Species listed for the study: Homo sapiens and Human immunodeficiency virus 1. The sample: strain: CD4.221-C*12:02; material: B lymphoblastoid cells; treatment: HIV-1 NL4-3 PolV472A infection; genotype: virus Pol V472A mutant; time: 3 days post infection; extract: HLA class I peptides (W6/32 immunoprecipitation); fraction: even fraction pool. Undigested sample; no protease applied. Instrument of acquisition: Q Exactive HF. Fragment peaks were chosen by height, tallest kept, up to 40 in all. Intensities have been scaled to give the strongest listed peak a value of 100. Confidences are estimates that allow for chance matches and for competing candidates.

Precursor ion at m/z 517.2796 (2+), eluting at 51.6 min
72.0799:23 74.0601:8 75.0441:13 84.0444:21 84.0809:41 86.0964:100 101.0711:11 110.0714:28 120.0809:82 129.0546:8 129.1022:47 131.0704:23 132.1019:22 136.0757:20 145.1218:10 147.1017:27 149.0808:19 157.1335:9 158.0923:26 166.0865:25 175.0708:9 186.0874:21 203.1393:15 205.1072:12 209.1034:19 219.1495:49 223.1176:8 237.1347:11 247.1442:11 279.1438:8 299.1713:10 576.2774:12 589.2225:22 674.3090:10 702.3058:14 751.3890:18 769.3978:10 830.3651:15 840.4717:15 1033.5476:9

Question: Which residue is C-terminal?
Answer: Phenylalanine, written F.

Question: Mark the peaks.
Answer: 72.0799 (V immonium) | 84.0809 (K-NH3 immonium) | 86.0964 (L/I immonium) | 110.0714 (H immonium) | 120.0809 (F immonium) | 166.0865 (y1) | 209.1034 (b2) | 247.1442 (y2-H2O) | 299.1713 (y5²⁺) | 751.3890 (b7-H2O) | 769.3978 (b7) | 1033.5476 (parent)

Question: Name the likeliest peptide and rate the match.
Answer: HAIDGKFVF
Assignment confidence: 0.90

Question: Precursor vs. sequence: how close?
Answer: Taking 517.2769 as the calculated m/z, the error equals +5.2 ppm.

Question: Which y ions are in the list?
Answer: y1 and y5.